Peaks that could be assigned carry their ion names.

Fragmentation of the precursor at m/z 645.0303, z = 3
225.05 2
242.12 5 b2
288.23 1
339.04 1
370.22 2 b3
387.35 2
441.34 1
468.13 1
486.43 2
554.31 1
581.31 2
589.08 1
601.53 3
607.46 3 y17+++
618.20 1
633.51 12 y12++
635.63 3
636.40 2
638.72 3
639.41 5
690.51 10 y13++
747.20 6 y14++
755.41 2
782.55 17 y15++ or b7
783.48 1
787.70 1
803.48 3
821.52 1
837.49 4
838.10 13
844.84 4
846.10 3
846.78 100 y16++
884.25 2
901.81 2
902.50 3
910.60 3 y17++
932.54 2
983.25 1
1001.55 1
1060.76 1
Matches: {"IQQALIDALDLGDHAVIK": "99%"}
Chemical formula: C86H145N23O27; Calculated mass: 1932.0680 Da; Mass error: +0.5 ppm; Share of listed intensity explained: 67%; Cleavages seen: 6 of 17; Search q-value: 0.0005; From protein: Leucyl aminopeptidase (Aminopeptidase T) (SAMN02745229_00281, A0A1M5QEV9); Residues: 413-430; Organism: Butyrivibrio fibrisolvens; Residues the ladder does not order: D7-K18

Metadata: Protein digestion was performed with trypsin. Note that fragmentation was by CID. Fragment masses are of low resolution, good to about 0.5 m/z.